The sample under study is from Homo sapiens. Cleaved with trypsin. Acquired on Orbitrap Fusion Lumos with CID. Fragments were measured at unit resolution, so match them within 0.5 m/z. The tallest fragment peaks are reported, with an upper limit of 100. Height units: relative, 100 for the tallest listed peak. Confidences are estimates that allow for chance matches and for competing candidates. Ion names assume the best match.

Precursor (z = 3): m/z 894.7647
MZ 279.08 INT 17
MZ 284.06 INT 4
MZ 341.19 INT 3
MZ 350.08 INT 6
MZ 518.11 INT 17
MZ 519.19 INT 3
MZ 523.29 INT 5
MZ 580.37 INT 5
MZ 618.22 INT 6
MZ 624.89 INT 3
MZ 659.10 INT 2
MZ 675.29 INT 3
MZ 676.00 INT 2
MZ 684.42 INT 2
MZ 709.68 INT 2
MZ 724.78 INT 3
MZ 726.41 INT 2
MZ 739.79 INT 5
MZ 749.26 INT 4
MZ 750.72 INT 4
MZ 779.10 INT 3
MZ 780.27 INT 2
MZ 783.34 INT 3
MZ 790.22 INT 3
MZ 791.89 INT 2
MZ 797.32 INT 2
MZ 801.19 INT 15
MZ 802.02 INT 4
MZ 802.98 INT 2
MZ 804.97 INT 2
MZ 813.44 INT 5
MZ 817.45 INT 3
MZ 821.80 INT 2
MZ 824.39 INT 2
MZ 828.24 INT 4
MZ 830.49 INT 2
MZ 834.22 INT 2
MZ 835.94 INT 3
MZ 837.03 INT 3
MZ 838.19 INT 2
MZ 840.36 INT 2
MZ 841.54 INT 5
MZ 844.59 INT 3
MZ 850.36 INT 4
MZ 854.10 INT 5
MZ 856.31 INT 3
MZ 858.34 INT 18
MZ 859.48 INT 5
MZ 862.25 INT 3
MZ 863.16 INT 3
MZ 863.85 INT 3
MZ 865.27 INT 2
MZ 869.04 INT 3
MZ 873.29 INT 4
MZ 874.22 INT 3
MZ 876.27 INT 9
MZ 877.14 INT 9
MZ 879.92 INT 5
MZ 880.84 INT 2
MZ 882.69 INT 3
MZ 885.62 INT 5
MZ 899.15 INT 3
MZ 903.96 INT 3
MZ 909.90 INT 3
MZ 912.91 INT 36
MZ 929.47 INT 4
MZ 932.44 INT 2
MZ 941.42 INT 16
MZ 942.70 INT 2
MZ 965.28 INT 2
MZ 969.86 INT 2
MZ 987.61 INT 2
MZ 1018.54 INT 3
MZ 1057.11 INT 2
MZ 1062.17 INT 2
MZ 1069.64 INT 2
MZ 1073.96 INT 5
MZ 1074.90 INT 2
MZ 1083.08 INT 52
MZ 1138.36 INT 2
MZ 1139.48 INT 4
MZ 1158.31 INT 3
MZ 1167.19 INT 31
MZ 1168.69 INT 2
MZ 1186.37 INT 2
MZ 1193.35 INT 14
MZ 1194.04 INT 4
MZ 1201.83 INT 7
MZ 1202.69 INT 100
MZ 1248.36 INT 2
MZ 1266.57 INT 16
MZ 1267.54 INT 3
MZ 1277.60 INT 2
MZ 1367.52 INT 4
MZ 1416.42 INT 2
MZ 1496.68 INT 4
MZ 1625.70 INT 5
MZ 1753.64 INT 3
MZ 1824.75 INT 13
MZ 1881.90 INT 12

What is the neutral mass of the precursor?
2681.272 Da, i.e. (m/z − 1.00728) × 3.

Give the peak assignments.
  1202.69 b21++
  1083.08 b18++
  912.91 b14++
  1167.19 b20++
  858.34 y9+
  518.11 y5+
  279.08 y2+
  1266.57 b9+
  941.42 b15++
  801.19 y8+
  1193.35 b21-H2O++
  1824.75 b14+
  1881.90 b15+
  877.14 b13++
  350.08 y3+
  618.22 b3+
  813.44 b12++
  1625.70 b12+
  859.48 y9+ isotope
  739.79 b11-H2O++
  929.47 y10+
  850.36 b5+
  1496.68 b11+
  802.02 y8+ isotope
  1018.54 b17++
  1267.54 b9+ isotope
  783.34 y8-H2O+
  840.36 y9-H2O+
  1186.37 y12+

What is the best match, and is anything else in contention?
(tmtpro)-DVVMTDTSLTEEQAGPGEPAAPY
Assignment confidence: 0.99